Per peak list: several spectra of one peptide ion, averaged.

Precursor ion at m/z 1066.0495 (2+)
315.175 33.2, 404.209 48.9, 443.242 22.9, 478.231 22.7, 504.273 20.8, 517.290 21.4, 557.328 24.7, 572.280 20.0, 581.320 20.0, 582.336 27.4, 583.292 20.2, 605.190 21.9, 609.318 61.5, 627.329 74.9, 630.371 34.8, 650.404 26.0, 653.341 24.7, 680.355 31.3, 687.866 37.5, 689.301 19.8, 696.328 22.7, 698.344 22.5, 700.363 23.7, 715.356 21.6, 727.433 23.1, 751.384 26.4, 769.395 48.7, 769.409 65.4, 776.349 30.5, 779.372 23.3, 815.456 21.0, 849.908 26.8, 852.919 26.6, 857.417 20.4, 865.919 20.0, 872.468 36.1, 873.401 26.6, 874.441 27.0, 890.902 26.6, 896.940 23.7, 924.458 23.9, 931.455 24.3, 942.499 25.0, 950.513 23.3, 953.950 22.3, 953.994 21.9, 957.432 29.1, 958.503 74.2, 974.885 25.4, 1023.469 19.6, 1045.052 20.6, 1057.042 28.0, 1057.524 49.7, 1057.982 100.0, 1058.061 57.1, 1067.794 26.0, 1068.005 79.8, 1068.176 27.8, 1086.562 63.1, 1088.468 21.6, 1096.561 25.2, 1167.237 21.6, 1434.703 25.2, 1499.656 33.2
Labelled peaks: 404.209 [y3 +QEK]; 517.290 [y4 +L]; 630.371 [y5 +I]; 727.433 [y6 +P]; 958.503 [y9 +SGS]; 1086.562 [y10 +Q]; 852.919 [y16++]; 627.329 [b6]; 769.409 [b8 +AA]; 609.318 [b6-H2O]; 680.355 [b7-H2O]; 751.384 [b8-H2O]; 1057.042 [p-H2O++]; 1057.524 [p-NH3++]; 581.320 [PILQE internal]
Ranking:
#1 EPLSSLAAEFQSGSPILQEK (highly likely, 90%)
Mods: none
Formula: C94H151N23O33
Intensity explained: 32%
Bond coverage: 9 of 19

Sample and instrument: Sample from Zea mays. The method of fragmentation was CID.